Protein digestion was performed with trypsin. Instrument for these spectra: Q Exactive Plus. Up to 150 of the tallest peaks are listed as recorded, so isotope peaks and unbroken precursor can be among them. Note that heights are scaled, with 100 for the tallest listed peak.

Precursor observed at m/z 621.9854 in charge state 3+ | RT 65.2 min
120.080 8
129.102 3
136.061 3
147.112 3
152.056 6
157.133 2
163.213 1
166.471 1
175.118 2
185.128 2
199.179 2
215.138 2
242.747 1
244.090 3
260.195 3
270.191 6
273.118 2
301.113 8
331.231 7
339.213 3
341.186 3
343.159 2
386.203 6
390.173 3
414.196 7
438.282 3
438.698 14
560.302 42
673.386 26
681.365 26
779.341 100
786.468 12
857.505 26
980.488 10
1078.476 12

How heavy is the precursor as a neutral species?
Taking the proton mass 1.00728 off the m/z and then multiplying by 3 gives 1862.934 Da.

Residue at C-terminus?
That is lysine (K).

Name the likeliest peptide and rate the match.
RLS(+79.97)VENPMALLGGDALK
P(correct): 0.99

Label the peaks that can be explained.
147.112 is y1, 260.195 is y2, 331.231 is y3, 560.302 is y6, 673.386 is y7, 786.468 is y8, 857.505 is y9, 270.191 is b2, 779.341 is b6, 390.173 is b6^2, 438.698 is b7^2, 1078.476 is b9, 129.102 is y1-H2O, 339.213 is b3-H3PO4, 438.282 is b4-H3PO4, 681.365 is b6-H3PO4, 341.186 is b6-H3PO4^2, 980.488 is b9-H3PO4, 157.133 is int AL-CO, 185.128 is int AL, 244.090 is int EN, 301.113 is int GGDA, 343.159 is int VEN

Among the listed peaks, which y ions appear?
y1, y2, y3, y6, y7, y8 and y9.

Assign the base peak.
The ion observed at m/z 779.341 is b6. It represents the first 6 residues (RLSVEN), charge 1+.

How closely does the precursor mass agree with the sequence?
The error is +1.0 ppm relative to the theoretical m/z of 621.9848.